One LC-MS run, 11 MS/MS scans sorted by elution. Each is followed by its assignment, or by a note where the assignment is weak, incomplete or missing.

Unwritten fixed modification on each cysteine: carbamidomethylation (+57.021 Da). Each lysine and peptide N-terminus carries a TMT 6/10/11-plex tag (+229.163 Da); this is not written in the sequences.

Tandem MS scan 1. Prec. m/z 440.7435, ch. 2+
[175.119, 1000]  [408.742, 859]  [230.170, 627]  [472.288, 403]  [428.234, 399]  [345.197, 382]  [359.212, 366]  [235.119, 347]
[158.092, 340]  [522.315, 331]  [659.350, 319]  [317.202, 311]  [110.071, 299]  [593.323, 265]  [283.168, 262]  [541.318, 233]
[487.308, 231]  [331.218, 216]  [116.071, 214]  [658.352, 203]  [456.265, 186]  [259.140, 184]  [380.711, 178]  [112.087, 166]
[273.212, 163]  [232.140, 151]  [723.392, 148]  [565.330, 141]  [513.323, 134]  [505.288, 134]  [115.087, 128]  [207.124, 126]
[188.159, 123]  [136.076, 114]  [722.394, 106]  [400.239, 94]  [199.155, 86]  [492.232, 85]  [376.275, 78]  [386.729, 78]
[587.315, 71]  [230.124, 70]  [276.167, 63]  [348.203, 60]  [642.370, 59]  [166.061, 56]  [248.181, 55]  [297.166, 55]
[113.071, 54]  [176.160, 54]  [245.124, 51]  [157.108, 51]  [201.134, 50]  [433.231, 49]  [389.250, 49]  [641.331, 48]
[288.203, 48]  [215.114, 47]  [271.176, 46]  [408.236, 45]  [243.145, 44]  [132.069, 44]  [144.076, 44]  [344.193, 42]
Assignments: none
Peptide matches: no peptide assigned
Observed mass: 879.472 Da

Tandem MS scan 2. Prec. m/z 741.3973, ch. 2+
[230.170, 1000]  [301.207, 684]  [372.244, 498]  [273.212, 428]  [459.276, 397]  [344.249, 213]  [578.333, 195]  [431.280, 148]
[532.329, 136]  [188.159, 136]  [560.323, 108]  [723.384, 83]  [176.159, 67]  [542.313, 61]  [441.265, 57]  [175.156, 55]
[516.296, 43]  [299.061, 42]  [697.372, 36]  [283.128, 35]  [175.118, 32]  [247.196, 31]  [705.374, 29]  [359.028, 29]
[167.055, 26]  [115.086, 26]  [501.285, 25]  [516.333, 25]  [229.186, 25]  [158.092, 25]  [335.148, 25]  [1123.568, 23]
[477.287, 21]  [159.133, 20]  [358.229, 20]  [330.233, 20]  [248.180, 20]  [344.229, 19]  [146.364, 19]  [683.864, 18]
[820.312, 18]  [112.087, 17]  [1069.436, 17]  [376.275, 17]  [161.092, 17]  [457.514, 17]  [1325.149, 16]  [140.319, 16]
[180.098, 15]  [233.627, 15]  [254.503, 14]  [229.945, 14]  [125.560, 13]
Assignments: none
Peptide matches: no reliable match
Observed mass: 1480.780 Da

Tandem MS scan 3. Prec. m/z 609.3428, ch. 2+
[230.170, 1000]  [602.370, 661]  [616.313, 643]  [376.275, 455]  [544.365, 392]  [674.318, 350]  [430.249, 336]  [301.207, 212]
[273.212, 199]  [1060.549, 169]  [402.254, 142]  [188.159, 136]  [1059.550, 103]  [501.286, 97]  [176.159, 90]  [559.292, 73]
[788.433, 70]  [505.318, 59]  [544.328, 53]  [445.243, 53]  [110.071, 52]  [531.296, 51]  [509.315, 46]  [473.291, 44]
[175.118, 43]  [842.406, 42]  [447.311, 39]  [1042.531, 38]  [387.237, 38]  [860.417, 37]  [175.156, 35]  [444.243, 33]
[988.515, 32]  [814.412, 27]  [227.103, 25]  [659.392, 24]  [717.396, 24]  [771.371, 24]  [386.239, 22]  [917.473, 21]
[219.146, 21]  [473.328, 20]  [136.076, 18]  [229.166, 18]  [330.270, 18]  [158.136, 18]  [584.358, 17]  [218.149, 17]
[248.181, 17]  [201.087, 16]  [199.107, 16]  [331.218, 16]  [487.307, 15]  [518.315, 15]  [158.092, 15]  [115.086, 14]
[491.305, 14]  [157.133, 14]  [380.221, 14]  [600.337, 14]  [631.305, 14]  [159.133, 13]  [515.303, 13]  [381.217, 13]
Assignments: 376.275 is y1 +K, 505.318 is y2 +E, 602.370 is y3 +P, 717.396 is y4 +D, 788.433 is y5 +A, 917.473 is y6 +E, 301.207 is b1 +A, 430.249 is b2 +E, 501.286 is b3 +A, 616.313 is b4 +D, 842.406 is b6 +PE, 487.307 is y2-H2O, 584.358 is y3-H2O, 273.212 is a1, 402.254 is a2, 473.291 is a3, 814.412 is a6, 600.337 is parent-H2O++, 199.107 is int PE-CO, 201.087 is int EA, 227.103 is int PE, 230.170 is whole tag
Peptide matches:
1) AEADPEK - fairly confident, 85%
Mods: only the fixed ones; Observed mass: 1216.671 Da

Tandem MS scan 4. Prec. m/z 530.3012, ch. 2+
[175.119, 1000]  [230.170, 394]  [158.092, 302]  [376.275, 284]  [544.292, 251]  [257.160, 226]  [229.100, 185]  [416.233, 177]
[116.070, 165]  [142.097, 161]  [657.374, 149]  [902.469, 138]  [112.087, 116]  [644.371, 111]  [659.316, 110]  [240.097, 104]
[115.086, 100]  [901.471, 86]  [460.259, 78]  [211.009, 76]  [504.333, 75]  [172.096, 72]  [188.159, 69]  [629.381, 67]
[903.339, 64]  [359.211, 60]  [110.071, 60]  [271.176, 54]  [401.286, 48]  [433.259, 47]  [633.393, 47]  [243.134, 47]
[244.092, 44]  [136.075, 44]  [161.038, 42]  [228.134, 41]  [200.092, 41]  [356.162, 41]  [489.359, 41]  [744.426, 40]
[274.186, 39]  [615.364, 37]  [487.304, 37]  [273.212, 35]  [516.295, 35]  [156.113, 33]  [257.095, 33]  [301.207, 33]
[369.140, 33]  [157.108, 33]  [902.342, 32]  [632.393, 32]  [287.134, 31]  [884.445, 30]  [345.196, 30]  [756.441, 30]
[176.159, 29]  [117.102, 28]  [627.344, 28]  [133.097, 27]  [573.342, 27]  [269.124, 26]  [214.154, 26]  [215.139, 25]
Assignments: 175.119 is y1 +R, 644.371 is y5, 301.207 is b1 +A, 416.233 is b2 +D, 544.292 is b3 +Q, 657.374 is b4 +L, 756.441 is b5 +V, 157.108 is y1-H2O, 158.092 is y1-NH3, 287.134 is y2-NH3, 627.344 is y5-NH3, 273.212 is a1, 516.295 is a3, 629.381 is a4, 112.087 is immonium R-NH3, 230.170 is whole tag
Peptide matches:
1) ADQLVER - leaning, 80%
Observed mass: 1058.588 Da

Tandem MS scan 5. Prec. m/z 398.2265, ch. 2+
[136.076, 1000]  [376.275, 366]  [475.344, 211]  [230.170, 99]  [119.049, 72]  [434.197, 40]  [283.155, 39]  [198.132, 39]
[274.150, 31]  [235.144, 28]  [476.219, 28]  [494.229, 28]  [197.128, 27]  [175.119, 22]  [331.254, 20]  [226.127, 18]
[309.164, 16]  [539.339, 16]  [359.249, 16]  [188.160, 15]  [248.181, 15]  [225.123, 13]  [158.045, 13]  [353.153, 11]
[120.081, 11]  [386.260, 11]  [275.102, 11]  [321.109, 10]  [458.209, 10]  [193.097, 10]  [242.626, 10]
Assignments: none
Peptide matches: no peptide assigned
Observed mass: 794.438 Da

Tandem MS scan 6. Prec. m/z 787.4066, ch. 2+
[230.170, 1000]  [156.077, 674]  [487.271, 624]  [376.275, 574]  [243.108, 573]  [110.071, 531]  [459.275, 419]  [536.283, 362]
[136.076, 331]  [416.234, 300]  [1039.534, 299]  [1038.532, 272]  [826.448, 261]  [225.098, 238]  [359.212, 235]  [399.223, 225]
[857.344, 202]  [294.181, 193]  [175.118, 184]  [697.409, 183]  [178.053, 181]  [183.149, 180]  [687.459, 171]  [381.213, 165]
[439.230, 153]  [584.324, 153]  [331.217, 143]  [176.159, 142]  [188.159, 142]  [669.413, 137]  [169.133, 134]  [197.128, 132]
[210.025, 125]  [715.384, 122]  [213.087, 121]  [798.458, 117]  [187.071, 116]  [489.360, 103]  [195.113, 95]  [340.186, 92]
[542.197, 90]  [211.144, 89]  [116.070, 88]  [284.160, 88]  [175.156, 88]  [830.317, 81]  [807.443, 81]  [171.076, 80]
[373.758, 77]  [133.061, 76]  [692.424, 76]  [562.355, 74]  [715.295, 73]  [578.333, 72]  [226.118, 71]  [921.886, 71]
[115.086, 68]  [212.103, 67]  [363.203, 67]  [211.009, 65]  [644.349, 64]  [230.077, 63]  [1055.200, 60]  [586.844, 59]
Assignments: none
Peptide matches: no peptide assigned
Observed mass: 1572.799 Da

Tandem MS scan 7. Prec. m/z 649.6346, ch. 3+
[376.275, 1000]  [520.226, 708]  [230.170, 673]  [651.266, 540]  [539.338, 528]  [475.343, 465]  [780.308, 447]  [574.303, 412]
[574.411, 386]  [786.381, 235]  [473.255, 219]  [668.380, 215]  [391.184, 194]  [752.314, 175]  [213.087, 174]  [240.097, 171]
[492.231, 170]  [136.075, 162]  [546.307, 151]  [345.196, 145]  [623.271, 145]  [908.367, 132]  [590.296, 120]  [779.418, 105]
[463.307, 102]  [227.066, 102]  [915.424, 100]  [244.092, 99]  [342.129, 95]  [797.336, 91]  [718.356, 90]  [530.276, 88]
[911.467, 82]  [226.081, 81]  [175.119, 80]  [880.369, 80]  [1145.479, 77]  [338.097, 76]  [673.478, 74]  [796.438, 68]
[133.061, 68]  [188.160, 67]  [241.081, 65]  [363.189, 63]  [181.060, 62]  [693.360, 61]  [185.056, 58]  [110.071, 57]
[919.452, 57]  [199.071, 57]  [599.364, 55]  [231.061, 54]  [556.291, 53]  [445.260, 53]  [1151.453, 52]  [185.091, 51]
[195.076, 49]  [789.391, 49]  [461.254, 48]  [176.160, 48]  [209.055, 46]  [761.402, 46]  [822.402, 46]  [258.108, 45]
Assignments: none
Peptide matches: none found
Observed mass: 1945.882 Da

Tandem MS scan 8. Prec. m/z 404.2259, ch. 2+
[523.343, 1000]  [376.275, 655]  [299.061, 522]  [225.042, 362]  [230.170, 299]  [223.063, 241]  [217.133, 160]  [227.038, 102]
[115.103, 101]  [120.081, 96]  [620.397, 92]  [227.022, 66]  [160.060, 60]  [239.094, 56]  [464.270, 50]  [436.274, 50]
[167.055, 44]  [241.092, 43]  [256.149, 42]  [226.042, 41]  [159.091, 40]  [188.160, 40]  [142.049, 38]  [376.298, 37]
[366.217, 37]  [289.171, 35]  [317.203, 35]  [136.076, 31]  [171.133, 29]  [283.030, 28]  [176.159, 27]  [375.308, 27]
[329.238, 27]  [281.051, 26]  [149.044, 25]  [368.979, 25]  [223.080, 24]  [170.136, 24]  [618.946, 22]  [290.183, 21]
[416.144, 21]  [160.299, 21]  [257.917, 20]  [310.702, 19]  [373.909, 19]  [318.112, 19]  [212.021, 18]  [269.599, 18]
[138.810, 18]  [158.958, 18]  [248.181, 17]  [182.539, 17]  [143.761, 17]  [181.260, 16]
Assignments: none
Peptide matches: unidentified
Observed mass: 806.437 Da

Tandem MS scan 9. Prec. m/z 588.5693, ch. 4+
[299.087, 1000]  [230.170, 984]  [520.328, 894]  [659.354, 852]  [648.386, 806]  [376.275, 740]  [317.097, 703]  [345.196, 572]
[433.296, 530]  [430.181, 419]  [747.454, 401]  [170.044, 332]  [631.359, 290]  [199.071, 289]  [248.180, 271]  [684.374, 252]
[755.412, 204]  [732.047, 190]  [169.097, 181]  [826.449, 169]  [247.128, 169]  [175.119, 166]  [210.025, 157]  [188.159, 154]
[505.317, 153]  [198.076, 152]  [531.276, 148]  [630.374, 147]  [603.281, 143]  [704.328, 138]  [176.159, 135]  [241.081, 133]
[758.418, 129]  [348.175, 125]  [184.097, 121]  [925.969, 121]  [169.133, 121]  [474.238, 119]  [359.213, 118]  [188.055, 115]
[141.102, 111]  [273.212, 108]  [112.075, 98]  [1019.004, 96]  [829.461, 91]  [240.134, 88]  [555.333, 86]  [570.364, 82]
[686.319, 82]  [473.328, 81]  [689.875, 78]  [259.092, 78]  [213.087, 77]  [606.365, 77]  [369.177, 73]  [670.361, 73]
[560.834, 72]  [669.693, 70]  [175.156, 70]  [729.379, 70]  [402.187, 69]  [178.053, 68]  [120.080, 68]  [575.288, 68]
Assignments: none
Peptide matches: no reliable match
Observed mass: 2350.248 Da

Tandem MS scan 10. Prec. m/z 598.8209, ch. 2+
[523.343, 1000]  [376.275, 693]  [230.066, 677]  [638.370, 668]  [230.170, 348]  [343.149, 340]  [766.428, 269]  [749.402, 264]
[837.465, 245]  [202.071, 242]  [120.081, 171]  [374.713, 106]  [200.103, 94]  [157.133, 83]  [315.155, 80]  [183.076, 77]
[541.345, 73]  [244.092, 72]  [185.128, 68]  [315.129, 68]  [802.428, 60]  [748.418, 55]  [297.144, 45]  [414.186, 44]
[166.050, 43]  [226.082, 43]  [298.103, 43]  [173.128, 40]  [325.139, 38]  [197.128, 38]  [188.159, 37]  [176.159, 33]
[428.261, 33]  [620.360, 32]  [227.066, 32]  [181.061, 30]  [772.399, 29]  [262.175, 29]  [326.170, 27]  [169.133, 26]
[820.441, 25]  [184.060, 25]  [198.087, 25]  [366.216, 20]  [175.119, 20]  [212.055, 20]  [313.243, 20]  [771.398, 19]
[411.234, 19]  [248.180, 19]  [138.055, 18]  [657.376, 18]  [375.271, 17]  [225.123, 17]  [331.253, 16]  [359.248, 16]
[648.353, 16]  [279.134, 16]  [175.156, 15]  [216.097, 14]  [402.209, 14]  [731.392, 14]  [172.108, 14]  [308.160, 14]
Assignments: none
Peptide matches: no reliable match
Observed mass: 1195.627 Da

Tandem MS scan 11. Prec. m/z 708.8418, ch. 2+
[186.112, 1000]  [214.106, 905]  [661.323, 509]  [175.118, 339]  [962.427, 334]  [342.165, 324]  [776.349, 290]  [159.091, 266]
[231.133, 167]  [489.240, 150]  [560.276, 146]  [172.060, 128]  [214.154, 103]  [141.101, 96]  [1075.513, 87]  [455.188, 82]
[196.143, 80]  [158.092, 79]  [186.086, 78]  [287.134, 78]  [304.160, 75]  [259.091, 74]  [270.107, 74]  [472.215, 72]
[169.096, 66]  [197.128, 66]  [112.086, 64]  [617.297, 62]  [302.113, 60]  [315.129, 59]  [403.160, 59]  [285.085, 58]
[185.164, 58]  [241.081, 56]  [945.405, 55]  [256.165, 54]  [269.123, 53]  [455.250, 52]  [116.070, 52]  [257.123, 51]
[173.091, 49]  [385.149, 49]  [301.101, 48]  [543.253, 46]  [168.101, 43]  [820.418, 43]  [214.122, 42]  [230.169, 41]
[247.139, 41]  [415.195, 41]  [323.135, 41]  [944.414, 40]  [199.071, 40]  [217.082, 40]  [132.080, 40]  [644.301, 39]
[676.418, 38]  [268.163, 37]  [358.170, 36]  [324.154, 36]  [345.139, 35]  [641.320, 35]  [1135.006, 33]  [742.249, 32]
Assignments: none
Peptide matches: not identified
Observed mass: 1415.669 Da

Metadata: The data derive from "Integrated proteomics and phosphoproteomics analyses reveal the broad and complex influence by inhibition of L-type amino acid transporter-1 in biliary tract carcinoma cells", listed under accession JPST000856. Taxonomy: Homo sapiens. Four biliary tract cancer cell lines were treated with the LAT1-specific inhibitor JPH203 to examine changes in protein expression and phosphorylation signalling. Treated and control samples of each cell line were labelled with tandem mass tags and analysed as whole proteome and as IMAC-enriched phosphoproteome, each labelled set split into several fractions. The sample: strain: KKU-213; material: biliary tract cancer cells; extract: whole proteome. Protease: trypsin. Spectra were acquired on Q Exactive.